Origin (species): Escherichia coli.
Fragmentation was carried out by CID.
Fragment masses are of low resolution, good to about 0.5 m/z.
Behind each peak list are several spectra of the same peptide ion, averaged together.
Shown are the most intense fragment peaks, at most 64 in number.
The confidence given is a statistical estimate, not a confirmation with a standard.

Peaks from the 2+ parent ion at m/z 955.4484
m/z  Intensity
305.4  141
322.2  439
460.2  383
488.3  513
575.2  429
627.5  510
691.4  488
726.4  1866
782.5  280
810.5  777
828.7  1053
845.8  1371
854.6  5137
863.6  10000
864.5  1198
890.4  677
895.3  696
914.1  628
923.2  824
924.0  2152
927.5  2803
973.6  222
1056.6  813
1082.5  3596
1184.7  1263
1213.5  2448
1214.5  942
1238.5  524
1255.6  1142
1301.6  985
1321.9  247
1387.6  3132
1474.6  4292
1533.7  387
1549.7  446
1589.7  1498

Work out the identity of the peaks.
726.4 -> y6; 854.6 -> y7 +Q; 1082.5 -> y9 +VE; 1213.5 -> y10 +M; 1387.6 -> y12 +SS; 1474.6 -> y13 +S; 863.6 -> y15^2+ +HN; 322.2 -> b3 +LAH; 828.7 -> b8; 927.5 -> b9 +V; 1056.6 -> b10 +E; 1184.7 -> b11 +Q; 1255.6 -> b12 +A; 1549.7 -> b14 +MY; 810.5 -> b8-18; 1238.5 -> b12-17; 1214.5 -> y10 M+1

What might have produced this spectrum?
LAHNSSSMVEQAMYVSR (confidence 0.99)

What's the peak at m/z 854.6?
Peak at m/z 854.6, assigned y7: the last 7 residues (QAMYVSR), charge 1+.